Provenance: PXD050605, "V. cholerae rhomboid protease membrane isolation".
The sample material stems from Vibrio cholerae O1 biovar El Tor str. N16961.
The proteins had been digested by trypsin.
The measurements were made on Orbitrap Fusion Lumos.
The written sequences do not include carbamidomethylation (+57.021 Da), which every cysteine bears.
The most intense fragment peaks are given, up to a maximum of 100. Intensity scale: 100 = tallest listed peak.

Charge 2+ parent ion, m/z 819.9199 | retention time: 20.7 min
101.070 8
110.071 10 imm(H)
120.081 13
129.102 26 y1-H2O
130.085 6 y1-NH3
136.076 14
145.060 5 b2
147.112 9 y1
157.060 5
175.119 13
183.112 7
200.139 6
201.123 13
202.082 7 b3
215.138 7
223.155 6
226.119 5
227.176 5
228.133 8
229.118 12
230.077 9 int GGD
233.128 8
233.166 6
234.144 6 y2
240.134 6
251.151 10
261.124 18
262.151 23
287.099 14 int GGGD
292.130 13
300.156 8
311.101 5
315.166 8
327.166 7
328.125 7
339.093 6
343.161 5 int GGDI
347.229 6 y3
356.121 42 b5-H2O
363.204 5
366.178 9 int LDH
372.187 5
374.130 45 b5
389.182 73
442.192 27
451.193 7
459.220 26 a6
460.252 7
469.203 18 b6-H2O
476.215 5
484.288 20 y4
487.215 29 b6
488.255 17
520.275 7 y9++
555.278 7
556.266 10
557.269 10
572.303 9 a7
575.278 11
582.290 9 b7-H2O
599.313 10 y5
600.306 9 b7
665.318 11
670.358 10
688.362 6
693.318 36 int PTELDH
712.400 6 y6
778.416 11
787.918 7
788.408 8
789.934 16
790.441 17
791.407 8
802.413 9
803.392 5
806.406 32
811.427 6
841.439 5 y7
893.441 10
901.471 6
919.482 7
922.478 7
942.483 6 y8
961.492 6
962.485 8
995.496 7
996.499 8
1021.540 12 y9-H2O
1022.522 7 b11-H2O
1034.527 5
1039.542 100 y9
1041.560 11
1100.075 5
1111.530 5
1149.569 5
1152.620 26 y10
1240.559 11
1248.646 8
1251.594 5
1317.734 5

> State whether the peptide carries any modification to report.
No.

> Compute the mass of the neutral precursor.
Neutral mass = 2 × (m/z − 1.00728) = 1637.825 Da.

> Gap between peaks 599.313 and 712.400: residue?
The step is 113.087; leucine or isoleucine (L/I) has residue mass 113.084 and matches it.

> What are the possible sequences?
{"SGGGDILPTELDHISK": 0.99}

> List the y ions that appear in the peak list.
y1, y2, y3, y4, y5, y6, y7, y8, y9 and y10.

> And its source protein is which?
Na(+)-translocating NADH-quinone reductase subunit F (nqrF, Q9X4Q8), residues 85 to 100.

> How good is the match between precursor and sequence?
From the calculated m/z, 819.9203, an error of -0.5 ppm follows.